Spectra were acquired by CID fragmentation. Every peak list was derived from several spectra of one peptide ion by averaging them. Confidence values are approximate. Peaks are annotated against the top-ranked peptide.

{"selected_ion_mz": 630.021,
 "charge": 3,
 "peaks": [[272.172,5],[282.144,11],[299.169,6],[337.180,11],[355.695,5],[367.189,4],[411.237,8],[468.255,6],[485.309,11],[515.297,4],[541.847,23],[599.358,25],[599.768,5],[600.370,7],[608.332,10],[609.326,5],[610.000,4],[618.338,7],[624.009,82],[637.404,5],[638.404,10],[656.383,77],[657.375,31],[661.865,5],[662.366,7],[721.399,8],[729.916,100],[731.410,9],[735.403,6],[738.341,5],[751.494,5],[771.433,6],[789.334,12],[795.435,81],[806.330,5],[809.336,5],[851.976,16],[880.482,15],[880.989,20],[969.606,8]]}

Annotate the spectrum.
272.172,y2
282.144,b3-17
299.169,b3
411.237,y3-17
485.309,y8(2+)
541.847,y9(2+)
599.358,y10(2+)
624.009,precursor-18(3+)
637.404,y5-17
656.383,y11(2+)
721.399,y12-17(2+)
729.916,y12(2+)
795.435,y13(2+)
806.330,b7
851.976,y14(2+)
880.482,y15(2+)
880.989,y15(2+) M+1
969.606,y8

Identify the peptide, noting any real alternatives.
QGIMFNDITTLLLRPR
Est. probability: 99%

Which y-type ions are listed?
y2, y8, y9, y10, y11, y12, y13, y14 and y15.